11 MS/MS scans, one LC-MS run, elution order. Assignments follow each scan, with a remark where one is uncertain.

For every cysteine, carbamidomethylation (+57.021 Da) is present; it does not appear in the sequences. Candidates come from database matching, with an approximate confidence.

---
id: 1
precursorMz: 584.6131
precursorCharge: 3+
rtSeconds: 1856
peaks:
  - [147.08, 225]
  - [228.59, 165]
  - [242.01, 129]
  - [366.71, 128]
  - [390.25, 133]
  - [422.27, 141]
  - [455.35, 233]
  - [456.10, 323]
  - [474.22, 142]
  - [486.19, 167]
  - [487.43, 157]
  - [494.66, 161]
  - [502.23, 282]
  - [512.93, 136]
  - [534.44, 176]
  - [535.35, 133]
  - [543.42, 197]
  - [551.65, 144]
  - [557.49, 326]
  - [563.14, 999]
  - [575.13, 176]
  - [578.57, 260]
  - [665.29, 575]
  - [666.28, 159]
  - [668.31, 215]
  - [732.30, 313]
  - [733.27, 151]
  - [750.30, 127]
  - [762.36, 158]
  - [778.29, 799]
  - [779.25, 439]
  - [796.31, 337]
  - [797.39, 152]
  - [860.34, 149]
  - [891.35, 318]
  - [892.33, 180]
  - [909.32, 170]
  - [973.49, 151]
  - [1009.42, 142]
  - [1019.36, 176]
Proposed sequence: RSEEYILQM(ox)EHGSR isolated at M+1, 99%
Bonds covered: 6 of 13; Organism: Filifactor alocis
Peak labels: y4++ 228.59 | y6++ 366.71 | y4 456.10 | a4 474.22 | b4 502.23 | prec-H2O+++ 578.57 | b5 665.29 | b5 isotope 666.28 | y6 732.30 | y6 isotope 733.27 | a6 750.30 | b6 778.29 | b6 isotope 779.25 | y7 860.34 | b7 891.35 | b7 isotope 892.33 | y8 973.49 | b8 1019.36

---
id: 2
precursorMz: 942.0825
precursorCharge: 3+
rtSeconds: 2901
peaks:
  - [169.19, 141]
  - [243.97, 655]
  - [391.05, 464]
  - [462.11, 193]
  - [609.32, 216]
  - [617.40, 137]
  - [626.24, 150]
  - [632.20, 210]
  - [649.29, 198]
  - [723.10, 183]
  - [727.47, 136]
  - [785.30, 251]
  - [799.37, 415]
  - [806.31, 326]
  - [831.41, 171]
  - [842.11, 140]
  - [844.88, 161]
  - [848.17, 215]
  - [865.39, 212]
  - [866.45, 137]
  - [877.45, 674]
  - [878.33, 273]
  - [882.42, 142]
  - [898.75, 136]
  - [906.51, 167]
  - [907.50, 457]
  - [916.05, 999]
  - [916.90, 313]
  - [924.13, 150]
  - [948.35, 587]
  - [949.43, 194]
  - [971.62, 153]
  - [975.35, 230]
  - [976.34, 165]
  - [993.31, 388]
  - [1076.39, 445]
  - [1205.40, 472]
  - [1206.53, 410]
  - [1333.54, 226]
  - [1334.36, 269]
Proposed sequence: SDSSSNATDQPASNQQEQAANTEAFPK isolated at M+1, 98%
Bonds covered: 11 of 26; Organism: Filifactor alocis
Peak labels: y2 243.97 | y3 391.05 | y4 462.11 | b7-NH3 632.20 | b7 649.29 | y7 806.31 | b9-NH3 848.17 | b9 or b17-H2O++ 865.39 | y8 877.45 | y8 isotope 878.33 | y17++ 916.05 | y9 948.35 | y9 isotope 949.43 | b10-H2O 975.35 | b10-H2O isotope 976.34 | b10 993.31 | y10 1076.39 | y11 1205.40 | y11 isotope 1206.53 | y12 1333.54

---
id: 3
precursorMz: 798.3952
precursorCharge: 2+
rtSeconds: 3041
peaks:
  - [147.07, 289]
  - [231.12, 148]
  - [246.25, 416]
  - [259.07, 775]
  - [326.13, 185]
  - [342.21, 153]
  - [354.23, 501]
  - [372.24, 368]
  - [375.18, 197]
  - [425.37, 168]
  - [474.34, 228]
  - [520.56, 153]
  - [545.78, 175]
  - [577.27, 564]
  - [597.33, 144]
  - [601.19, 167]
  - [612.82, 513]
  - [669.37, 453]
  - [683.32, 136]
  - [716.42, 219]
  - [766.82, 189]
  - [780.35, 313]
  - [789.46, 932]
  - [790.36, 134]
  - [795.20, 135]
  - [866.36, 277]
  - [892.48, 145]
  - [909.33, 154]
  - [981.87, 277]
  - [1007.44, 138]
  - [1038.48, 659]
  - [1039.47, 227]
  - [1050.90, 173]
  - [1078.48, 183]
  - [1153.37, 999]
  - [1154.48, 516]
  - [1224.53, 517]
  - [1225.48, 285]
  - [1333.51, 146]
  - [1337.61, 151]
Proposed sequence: EELAN(deam)GDTYKVEVK, 95%
Bonds covered: 9 of 13; Organism: Filifactor alocis
Peak labels: y1 147.07 | a2 231.12 | y2 246.25 | b2 259.07 | b3-H2O 354.23 | b3 372.24 | y3 375.18 | y4 474.34 | y10++ 577.27 | b6-H2O 597.33 | y11++ 612.82 | y12++ 669.37 | prec-H2O++ 789.46 | y7 866.36 | y9 1038.48 | y9 isotope 1039.47 | y10 1153.37 | y10 isotope 1154.48 | y11 1224.53 | y11 isotope 1225.48 | b12-NH3 1333.51 | y12 1337.61

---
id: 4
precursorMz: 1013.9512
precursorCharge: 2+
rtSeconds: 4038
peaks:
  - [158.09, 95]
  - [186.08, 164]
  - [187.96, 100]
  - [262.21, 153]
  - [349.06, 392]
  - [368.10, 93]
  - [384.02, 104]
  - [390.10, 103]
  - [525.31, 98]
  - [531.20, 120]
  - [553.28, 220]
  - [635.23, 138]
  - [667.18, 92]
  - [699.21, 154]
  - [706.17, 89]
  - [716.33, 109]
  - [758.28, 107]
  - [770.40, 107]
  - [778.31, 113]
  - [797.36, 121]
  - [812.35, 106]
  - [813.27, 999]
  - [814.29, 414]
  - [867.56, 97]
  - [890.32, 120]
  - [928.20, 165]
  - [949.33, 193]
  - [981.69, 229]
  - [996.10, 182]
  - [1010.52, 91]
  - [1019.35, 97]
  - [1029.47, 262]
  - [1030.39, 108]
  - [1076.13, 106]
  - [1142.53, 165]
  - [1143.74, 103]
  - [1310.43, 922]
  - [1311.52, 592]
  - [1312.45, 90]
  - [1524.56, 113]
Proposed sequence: NAYYGM(ox)PALTDPYYQDK isolated at M+1, 99%
Bonds covered: 9 of 16; Organism: Filifactor alocis
Peak labels: a2 158.09 | b2 186.08 | y2 262.21 | b3 349.06 | y3 390.10 | y4 553.28 | b6-NH3 699.21 | y5 or b6 716.33 | y13++ 758.28 | y6 or b7 813.27 | y7 928.20 | y8 1029.47 | y8 isotope 1030.39 | y9 1142.53 | y11 or b12 1310.43

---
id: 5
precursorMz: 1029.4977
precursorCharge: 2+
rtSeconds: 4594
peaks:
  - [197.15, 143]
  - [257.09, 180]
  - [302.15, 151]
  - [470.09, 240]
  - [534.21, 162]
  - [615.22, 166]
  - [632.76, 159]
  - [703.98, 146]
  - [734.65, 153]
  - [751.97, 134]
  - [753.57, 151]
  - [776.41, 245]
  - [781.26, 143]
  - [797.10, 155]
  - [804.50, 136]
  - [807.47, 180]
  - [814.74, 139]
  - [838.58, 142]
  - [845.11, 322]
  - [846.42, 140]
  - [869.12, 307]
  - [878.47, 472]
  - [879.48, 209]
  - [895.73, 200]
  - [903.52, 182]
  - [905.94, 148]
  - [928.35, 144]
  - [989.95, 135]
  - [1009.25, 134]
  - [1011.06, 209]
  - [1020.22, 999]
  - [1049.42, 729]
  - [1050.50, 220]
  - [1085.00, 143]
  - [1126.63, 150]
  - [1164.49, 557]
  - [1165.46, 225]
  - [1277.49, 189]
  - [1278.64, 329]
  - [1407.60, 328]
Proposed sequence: EGDYSVEIDGFTLRAEQK isolated at M+1, 90%
Bonds covered: 8 of 17; Organism: Filifactor alocis
Peak labels: y2-H2O 257.09 | b3 302.15 | b5-H2O 534.21 | y12++ 703.98 | y13++ 753.57 | y14++ 797.10 | y7 845.11 | y15++ 878.47 | prec-H2O++ 1020.22 | y9 1049.42 | y9 isotope 1050.50 | y10 1164.49 | y10 isotope 1165.46 | y11 1277.49

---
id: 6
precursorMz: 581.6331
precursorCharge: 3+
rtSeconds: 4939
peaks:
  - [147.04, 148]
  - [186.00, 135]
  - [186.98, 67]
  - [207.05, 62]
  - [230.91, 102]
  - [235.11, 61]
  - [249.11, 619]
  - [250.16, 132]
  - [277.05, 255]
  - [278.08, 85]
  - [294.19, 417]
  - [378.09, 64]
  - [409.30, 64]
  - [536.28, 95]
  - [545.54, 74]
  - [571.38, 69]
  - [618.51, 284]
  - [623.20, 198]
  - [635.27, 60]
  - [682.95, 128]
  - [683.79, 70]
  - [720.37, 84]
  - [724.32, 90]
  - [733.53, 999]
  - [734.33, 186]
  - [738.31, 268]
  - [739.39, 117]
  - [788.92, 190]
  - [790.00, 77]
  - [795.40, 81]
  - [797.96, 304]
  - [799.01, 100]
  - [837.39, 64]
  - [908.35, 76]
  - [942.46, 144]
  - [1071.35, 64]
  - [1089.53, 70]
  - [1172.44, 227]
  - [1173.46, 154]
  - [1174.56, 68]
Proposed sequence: FETEFAIRLPEDFK isolated at M+1, 99%
Bonds covered: 8 of 13; Organism: Filifactor alocis
Peak labels: y1 147.04 | a2 249.11 | b2 277.05 | y2 294.19 | b3 378.09 | y3 409.30 | y9-NH3++ or y9-H2O++ 536.28 | y10++ 618.51 | y5 635.27 | y11++ 682.95 | y12++ 733.53 | y13-H2O++ 788.92 | y13++ 797.96 | b9-H2O 1089.53

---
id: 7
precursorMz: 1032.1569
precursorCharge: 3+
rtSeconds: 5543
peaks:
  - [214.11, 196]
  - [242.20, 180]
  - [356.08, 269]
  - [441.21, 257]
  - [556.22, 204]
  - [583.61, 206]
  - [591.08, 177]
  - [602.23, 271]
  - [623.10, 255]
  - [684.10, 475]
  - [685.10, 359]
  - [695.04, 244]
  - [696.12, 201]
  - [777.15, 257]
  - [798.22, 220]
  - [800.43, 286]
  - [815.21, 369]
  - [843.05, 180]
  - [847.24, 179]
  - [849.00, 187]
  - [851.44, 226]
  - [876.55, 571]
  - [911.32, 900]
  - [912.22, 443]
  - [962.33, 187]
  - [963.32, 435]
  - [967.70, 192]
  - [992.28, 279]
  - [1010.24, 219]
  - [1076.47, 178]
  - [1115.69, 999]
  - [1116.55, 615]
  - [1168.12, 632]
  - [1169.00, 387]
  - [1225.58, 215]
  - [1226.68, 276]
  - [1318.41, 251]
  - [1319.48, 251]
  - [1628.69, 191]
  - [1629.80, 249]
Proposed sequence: QLMAEAGYPDGQGFPTIELLYN(deam)TNEGHK, 75%; QLMAEAGYPDGQGFPTIELLYNTN(deam)EGHK, 10%
The doubt is over which residue is modified.
Organism: Filifactor alocis
Peak labels for the leading candidate: a2 214.11 | b2 242.20 | b3-NH3 356.08 | b5-NH3 556.22 | b7-NH3 684.10 | y7 800.43 | y14++ 815.21 | b8-NH3 847.24 | y8 963.32 | y18++ or b19++ 1010.24 | y9 or b10 1076.47 | y20++ 1115.69 | b13 or y11 1318.41 | y14 1629.80

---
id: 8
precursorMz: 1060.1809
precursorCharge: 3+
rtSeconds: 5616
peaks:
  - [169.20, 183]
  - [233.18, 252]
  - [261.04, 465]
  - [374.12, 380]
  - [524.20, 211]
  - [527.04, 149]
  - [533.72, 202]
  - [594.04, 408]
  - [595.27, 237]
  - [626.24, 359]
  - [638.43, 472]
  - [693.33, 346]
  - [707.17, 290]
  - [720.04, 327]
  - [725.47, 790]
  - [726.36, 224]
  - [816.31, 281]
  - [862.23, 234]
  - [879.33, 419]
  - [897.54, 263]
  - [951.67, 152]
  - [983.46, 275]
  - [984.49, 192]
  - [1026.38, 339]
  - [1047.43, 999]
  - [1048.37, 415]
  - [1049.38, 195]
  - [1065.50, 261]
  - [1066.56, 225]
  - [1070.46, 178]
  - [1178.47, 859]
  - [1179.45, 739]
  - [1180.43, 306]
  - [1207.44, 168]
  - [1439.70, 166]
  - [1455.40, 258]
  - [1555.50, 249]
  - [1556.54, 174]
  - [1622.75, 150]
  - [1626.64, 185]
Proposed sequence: EFLHVVPNELPYLATSCCPAWVSM(ox)VNK isolated at M+1, 95%
Bonds covered: 14 of 26; Organism: Filifactor alocis
Peak labels: y2 261.04 | y9++ or b9-H2O++ 524.20 | b4 527.04 | b9++ 533.72 | y5 594.04 | b5 626.24 | b11++ 638.43 | y6 693.33 | b6-H2O 707.17 | b12++ 720.04 | b6 725.47 | b6 isotope 726.36 | b15++ or y7-NH3 862.23 | y7 879.33 | y16++ 951.67 | y9 1047.43 | y9 isotope 1048.37 | b9 1065.50 | b9 isotope 1066.56 | b10 or y20++ 1178.47 | y10 1207.44 | y13 1555.50 | y13 isotope 1556.54 | b14 1622.75 | y14 1626.64

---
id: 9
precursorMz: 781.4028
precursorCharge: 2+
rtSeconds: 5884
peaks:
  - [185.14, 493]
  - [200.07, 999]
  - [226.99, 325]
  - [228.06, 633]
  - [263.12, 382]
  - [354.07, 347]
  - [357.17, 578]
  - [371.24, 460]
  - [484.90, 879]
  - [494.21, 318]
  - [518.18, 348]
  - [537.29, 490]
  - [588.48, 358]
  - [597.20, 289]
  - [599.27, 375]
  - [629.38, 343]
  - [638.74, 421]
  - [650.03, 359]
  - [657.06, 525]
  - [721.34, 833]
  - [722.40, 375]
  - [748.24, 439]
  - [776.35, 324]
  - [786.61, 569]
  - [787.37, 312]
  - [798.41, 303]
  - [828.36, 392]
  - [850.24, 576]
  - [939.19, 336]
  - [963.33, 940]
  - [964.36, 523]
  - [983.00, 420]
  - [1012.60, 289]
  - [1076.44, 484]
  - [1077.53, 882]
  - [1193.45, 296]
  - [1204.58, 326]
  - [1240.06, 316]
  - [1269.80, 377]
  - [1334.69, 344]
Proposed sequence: NIEQILEAIENM(ox)K isolated at M+1, 99%
Bonds covered: 8 of 12; Organism: Filifactor alocis
Peak labels: a2 200.07 | b2 228.06 | b3 357.17 | b4 484.90 | y4 537.29 | y5 650.03 | y6 721.34 | y6 isotope 722.40 | y7 850.24 | y8 963.33 | y8 isotope 964.36 | y9 1076.44 | y10 1204.58

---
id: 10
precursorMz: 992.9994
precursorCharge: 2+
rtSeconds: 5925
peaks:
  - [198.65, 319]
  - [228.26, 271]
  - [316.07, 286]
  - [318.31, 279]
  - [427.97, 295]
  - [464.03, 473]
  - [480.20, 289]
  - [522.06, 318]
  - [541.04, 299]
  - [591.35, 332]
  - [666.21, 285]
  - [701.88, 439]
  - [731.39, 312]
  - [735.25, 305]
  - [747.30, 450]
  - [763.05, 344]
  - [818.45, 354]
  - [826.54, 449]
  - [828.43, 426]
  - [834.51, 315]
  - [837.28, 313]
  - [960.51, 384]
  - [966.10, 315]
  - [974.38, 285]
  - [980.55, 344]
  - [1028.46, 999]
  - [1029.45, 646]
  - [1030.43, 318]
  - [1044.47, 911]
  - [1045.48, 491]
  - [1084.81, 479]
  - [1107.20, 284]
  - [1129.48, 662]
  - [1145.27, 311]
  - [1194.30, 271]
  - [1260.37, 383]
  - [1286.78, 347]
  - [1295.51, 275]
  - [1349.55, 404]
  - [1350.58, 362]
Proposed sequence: SVETSM(ox)GFTPLAGLIMGTR isolated at M+1, 85%; none of these, 15%
Bonds covered: 6 of 18; Organism: Filifactor alocis
Peak labels: b3 316.07 | y4 464.03 | y7 747.30 | y8 818.45 | b8-H2O 837.28 | y10 1028.46 | y10 isotope 1029.45 | y11 1129.48

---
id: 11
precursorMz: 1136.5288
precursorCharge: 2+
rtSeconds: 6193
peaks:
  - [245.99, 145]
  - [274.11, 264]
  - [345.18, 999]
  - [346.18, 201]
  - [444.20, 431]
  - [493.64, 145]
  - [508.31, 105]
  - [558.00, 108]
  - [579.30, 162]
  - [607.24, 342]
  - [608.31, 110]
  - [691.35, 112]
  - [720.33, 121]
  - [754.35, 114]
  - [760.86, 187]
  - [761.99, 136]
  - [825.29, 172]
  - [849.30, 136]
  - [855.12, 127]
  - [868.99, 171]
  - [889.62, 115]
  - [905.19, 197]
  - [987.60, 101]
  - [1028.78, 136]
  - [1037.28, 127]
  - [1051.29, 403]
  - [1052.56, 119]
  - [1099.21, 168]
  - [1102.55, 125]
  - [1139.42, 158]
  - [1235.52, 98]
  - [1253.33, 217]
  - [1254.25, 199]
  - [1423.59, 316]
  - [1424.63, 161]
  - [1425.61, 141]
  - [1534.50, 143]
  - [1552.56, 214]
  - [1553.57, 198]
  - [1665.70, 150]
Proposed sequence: CLAVYIEGLDSPEAFIDACK isolated at M+1, 80%; none of these, 20%
Peak labels: a2 245.99 | b2 274.11 | b3 345.18 | b4 444.20 | a5 579.30 | b5 607.24 | b5 isotope 608.31 | b6 720.33 | b7 849.30 | y11-NH3 1235.52 | b15 1665.70

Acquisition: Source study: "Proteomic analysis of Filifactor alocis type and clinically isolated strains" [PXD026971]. Species of origin: Filifactor alocis. The study compares the whole proteomes of a Filifactor alocis reference strain and nine clinical oral isolates by label-free quantification, in triplicate cultures per strain. Strains carrying the RTX toxin gene ftxA are compared with strains lacking it. Plate-grown cells (FAA, anaerobic, 3 days) suspended in PBS, digested with PreOmics iST kit; nano-LC C18 (EASY-Spray) 110 min gradient, Orbitrap Fusion DDA, HCD ion trap MS/MS; pooled reference sample for Progenesis label-free quantification. The sample: material: cells; medium: fastidious anaerobe agar; time: 3 days; extract: tryptic digest (PreOmics iST). Enzymatic digestion was performed using trypsin. Data were collected with HCD fragmentation on Orbitrap Fusion. Fragment masses are of low resolution, good to about 0.5 m/z.